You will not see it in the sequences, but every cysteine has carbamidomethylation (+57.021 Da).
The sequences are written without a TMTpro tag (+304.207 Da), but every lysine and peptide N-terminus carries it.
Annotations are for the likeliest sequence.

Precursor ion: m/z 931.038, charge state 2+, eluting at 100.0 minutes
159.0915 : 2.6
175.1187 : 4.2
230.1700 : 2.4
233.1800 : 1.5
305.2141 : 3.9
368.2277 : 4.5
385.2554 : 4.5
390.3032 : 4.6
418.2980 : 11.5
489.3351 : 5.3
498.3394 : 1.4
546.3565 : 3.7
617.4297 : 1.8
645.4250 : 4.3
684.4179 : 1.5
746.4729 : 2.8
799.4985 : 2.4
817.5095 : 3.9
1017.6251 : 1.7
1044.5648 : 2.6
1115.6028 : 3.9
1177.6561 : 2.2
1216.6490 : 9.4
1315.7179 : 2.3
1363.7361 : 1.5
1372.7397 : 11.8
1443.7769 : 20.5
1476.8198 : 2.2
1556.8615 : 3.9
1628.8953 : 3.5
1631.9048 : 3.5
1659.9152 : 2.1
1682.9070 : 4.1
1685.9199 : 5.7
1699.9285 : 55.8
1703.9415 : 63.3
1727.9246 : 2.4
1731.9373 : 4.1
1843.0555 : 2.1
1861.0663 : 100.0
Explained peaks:
parent: 1861.0663
y13: 1443.7769
y12: 1372.7397
b1: 418.2980
y10: 1216.6490
b2: 489.3351
a1: 390.3032
y3-NH3: 368.2277
y3: 385.2554
b4: 645.4250
y1: 175.1187
whole tag: 305.2141
b6: 817.5095
y9: 1115.6028
b3: 546.3565
b5: 746.4729
y8: 1044.5648
Imm-W: 159.0915
b6-H2O: 799.4985
y11: 1315.7179
b9: 1177.6561
b11: 1476.8198
a4: 617.4297
b8: 1017.6251
y5: 684.4179
b10: 1363.7361
y4: 498.3394
Top candidate: LAGVTALSCWLPLR, 99%
Mods: only the fixed ones | Theoretical neutral mass: 1860.0616 Da | Matched intensity: 59% | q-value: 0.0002 | Observed mass: 1860.061 Da | Residues the ladder does not order: L7-S8, P12-L13

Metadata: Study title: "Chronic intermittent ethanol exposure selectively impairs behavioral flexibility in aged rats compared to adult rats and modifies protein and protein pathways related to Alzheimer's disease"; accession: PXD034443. Source organism: Rattus norvegicus. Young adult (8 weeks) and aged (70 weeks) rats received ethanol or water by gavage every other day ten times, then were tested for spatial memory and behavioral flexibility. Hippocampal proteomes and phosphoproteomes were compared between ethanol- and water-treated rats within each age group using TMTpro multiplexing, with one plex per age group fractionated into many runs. Proteolysis: trypsin. For these measurements the instrument was Q Exactive HF.